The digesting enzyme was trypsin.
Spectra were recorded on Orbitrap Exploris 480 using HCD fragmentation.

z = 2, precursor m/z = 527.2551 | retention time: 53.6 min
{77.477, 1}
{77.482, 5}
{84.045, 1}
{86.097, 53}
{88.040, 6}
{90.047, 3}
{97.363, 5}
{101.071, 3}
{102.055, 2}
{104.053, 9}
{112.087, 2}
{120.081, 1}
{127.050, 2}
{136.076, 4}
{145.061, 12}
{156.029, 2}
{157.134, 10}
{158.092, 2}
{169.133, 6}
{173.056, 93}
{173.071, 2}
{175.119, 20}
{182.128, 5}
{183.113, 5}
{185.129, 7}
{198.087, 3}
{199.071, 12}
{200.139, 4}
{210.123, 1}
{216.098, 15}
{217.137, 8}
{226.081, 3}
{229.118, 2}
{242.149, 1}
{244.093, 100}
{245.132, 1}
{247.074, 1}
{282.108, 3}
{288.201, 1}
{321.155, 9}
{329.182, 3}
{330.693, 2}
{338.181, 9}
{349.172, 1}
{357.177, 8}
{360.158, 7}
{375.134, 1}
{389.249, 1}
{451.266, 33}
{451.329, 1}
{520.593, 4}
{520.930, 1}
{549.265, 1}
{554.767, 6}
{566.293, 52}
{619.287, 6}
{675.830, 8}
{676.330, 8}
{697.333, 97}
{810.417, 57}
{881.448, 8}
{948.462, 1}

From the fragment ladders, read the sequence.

A precursor at m/z 527.2551 with charge 2+ means a neutral mass of 1052.496 Da.

The y series goes from the C-terminus, and its starting value is water plus a proton (19.018):
y1 175.119: +156.101 = R
y2 338.181: +163.062 = Y
y3 451.266: +113.085 = L/I
y4 566.293: +115.027 = D
y5 697.333: +131.040 = M
y6 810.417: +113.084 = L/I
y7 881.448: +71.031 = A
The whole peptide (MH+) lies 172.05 above the last y ion, matching possibly D + G (order not shown)

b series from the N-terminal end, starting value H+ (1.007):
b2 173.056: +172.049 = possibly D + G (order not shown)
b3 244.093: +71.037 = A
b4 357.177: +113.084 = L/I

Partial sequence: <gap 172.049>ALMDLYR. Leu and Ile weigh the same, so both are written L.

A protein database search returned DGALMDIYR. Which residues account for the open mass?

172.049 Da is DG, whose residues add up to 172.048.
The whole peptide comes to 1052.496 Da, against 1052.496 measured.

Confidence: 99%
Annotated peaks: 86.10 immonium L/I, 88.04 a1, 104.05 immonium M, 112.09 immonium R-17, 136.08 immonium Y, 145.06 a2, 157.13 internal AL-28, 158.09 y1-17, 173.06 b2, 175.12 y1, 185.13 internal AL, 216.10 a3, 217.14 internal LM-28, 226.08 b3-18, 229.12 internal DI, 242.15 internal GAL, 244.09 b3, 245.13 internal LM, 247.07 internal MD, 321.16 y2-17, 329.18 a4, 338.18 y2, 349.17 y5^2, 357.18 b4, 360.16 internal LMD, 451.27 y3, 549.27 y4-17, 566.29 y4, 697.33 y5, 810.42 y6, 881.45 y7